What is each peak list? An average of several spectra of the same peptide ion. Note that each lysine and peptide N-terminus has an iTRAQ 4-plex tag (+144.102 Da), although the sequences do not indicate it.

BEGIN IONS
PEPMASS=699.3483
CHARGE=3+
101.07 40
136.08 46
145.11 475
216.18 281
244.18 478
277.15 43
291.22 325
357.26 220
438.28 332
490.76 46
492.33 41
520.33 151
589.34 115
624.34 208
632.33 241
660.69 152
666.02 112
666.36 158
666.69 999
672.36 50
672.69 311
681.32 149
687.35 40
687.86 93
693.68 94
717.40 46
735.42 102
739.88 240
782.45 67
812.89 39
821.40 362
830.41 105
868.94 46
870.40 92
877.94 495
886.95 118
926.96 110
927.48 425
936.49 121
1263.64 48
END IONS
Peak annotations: 101.07 = Q immonium, 136.08 = Y immonium, 145.11 = whole tag, 216.18 = a1, 244.18 = b1, 277.15 = int(IY), 291.22 = y1, 357.26 = b2, 438.28 = y2, 492.33 = a3, 520.33 = b3, 589.34 = b4-H2O, 624.34 = y4, 632.33 = y10-H3PO4++, 666.69 = prec-H3PO4+++, 681.32 = y10++, 687.86 = b11-H3PO4++, 693.68 = prec-NH3+++, 717.40 = b5-H2O, 735.42 = b5, 739.88 = y12-H3PO4++, 870.40 = y13++, 877.94 = y14-H3PO4++, 1263.64 = y10-H3PO4
Best candidate: VIYSQPSTRS(ph)EGEFK (possible); VIYSQPS(ph)TRSEGEFK (unlikely); VIYSQPST(ph)RSEGEFK (unlikely)
Too few site-determining ions to place the modification firmly.
Source protein: Junctional adhesion molecule A (F11r, O88792)
Protein's organism: Mus musculus

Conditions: The sample under study is from Mus musculus. How were the ions fragmented? By HCD.